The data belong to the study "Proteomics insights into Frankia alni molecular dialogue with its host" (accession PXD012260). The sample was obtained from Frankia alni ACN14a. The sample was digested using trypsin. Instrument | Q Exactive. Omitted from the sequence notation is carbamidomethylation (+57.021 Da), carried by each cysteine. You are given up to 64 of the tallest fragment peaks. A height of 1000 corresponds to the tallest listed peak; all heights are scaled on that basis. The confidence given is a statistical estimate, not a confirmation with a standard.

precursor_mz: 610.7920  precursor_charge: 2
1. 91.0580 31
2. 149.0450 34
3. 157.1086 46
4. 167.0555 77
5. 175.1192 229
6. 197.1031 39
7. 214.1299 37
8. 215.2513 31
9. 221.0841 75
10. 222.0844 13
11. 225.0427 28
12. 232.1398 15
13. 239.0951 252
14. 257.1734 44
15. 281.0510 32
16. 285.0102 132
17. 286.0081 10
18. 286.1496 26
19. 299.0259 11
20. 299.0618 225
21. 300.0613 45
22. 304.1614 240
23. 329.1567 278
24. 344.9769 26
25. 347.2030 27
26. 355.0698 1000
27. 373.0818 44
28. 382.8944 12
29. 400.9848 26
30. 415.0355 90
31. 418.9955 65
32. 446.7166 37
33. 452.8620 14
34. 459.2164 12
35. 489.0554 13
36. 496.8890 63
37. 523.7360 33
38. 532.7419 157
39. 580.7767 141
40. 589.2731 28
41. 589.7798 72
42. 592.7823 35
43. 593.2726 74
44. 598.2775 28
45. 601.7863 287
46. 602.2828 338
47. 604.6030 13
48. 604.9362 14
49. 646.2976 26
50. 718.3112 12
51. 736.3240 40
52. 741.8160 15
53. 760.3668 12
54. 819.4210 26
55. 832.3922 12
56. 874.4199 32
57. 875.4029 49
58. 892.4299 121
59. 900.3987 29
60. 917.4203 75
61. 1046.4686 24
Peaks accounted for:
ion	m/z
y1	175.1192
y2	304.1614
y7	892.4299
y7^2	446.7166
b2	214.1299
b3	329.1567
b5	589.2731
b6	646.2976
b8	917.4203
b8^2	459.2164
b9	1046.4686
b9^2	523.7360
y1-H2O	157.1086
y2-H2O	286.1496
y7-H2O	874.4199
y7-NH3	875.4029
b2-NH3	197.1031
b8-NH3	900.3987
p-H2O^2	601.7863
p-NH3^2	602.2828
PYGRDE internal	718.3112
Sequence: GRDPYGRDER
Estimated confidence: 0.99
PTMs: none | Molecular formula: C49H77N19O18 | Mass error: +0.0 ppm | Cleavages seen: 6 of 9 | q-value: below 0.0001 | Protein match: FHA domain-containing protein (FRAAL6520, Q0RBP1) | Species: Frankia alni | Observed mass: 1219.569 Da | Order not fixed by the main ion series: G1-R2, P4-Y5, R7-D8